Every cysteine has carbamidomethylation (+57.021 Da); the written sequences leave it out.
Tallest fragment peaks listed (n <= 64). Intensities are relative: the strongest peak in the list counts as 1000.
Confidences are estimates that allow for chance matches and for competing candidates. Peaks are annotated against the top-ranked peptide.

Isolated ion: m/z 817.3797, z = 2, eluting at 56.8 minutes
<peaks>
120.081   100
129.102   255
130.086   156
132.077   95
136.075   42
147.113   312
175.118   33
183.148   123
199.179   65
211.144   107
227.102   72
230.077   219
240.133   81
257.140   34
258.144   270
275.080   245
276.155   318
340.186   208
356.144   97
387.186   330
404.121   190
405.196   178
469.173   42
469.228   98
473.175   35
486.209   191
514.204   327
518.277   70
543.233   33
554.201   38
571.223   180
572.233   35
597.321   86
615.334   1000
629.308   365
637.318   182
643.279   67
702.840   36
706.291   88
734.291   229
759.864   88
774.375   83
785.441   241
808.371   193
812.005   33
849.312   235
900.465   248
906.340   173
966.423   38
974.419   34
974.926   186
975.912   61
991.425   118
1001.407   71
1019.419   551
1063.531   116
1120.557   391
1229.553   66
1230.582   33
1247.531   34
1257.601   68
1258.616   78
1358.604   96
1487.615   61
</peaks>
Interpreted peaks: 120.08 (F immonium); 129.10 (y1-H2O); 130.09 (y1-NH3); 136.08 (Y immonium); 147.11 (y1); 183.15 (int. IP-CO); 211.14 (int. IP); 230.08 (b2); 258.14 (y2-H2O); 276.16 (y2); 340.19 (int. PIE); 387.19 (y3-H2O); 405.20 (y3); 469.23 (int. PIEE); 473.18 (int. HGYN[Deamidated]); 486.21 (a4); 514.20 (b4); 518.28 (y4); 543.23 (a5); 554.20 (b5-NH3); 571.22 (b5); 597.32 (y5-H2O); 615.33 (y5); 629.31 (y11++); 702.84 (y12++); 706.29 (a6); 734.29 (b6); 759.86 (y13++); 785.44 (y7); 808.37 (p-H2O++); 849.31 (b7); 900.47 (y8); 906.34 (b8); 991.43 (a9); 1001.41 (b9-H2O); 1019.42 (b9); 1063.53 (y9); 1120.56 (y10); 1229.55 (b11); 1257.60 (y11); 1358.60 (b12); 1487.62 (b13)
Leading candidate: DNFHGYN[Deamidated]GIPIEEK (confident)
PTMs: deamidation on N7
Formula: C73H104N18O25
Share of listed intensity explained: 82%
Backbone bonds with an ion: 13 of 13
Source protein: Protein SPT2 homolog (SPTY2D1, Q68D10)
Neutral mass: 1632.745 Da
Stretches of unproven order: none

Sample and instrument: The sample derives from Homo sapiens. Peptides were generated by digestion with trypsin. Which fragmentation method? HCD.